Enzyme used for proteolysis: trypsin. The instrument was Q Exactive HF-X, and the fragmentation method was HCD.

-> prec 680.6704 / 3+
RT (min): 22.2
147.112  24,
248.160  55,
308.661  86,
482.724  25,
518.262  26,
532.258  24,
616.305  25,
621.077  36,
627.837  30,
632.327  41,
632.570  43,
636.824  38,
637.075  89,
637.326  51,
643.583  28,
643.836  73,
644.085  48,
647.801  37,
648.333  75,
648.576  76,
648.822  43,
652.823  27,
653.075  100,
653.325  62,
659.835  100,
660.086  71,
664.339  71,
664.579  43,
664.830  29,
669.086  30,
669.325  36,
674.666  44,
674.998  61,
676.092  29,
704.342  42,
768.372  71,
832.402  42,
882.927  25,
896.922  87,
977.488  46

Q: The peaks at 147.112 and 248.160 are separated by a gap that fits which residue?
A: Subtraction gives 101.048, which matches the residue mass of threonine (T) (101.048).

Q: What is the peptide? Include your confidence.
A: RRSTDSSSSVSGSLQQETK
Confidence: 0.99

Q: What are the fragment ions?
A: 147.112 y1 | 248.160 y2 | 977.488 y9 | 669.325 y13²⁺ | 308.661 b5²⁺ | 482.724 b9²⁺ | 532.258 b10²⁺ | 647.801 b13²⁺ | 704.342 b14²⁺ | 768.372 b15²⁺ | 832.402 b16²⁺ | 896.922 b17²⁺ | 674.666 prec-H2O³⁺ | 674.998 prec-NH3³⁺

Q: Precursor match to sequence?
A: Referenced to the computed m/z of 680.6699, the error is +0.7 ppm.